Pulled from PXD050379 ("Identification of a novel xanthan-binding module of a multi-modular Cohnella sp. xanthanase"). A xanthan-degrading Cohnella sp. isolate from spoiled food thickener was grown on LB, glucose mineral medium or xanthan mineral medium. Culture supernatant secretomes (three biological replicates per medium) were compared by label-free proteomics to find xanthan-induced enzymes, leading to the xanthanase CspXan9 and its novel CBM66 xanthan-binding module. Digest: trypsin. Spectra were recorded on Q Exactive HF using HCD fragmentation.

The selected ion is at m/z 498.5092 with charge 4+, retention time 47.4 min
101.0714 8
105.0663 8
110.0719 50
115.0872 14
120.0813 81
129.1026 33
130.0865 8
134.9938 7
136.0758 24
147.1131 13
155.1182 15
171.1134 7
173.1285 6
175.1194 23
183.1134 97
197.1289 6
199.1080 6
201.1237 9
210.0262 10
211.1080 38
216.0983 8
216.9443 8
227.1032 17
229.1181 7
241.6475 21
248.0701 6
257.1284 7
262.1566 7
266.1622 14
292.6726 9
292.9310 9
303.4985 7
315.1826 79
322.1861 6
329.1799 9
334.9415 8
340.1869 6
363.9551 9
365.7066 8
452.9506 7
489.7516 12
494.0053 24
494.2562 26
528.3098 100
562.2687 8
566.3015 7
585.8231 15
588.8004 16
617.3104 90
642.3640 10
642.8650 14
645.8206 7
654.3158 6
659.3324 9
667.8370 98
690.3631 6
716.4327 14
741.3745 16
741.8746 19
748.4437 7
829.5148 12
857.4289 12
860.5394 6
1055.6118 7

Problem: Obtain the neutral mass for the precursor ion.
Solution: 1990.008 Da, the result of (m/z minus 1.00728) times 4.

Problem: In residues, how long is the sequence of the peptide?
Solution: It contains 15 residues.

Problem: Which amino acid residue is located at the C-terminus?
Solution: The residue is arginine (R).

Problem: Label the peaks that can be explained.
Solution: 101.07 = immonium Q, 110.07 = immonium H, 120.08 = immonium F, 136.08 = immonium Y, 175.12 = y1, 266.16 = b2, 322.19 = y2, 329.18 = b5 2+, 489.75 = b8 2+, 494.01 = prec-H2O 4+, 494.26 = prec-NH3 4+, 588.80 = y8 2+, 617.31 = y9 2+, 659.33 = y10-NH3 2+, 667.84 = y10 2+, 741.37 = y11 2+, 741.87 = y11 2+ M+1, 857.43 = y6

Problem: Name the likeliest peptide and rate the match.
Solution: HKPFFTGYRPQFYFR (confident)

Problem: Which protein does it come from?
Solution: Elongation factor Tu (tuf, A0A3D9HUE5, Cohnella phaseoli), residues 323 to 337 (other genes whose proteins hold it: 1).

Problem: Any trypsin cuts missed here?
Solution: It has none.

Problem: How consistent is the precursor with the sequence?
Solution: Calculated m/z 498.5073 implies an error of +3.7 ppm.

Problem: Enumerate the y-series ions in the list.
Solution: y1, y2, y6, y8, y9, y10 and y11.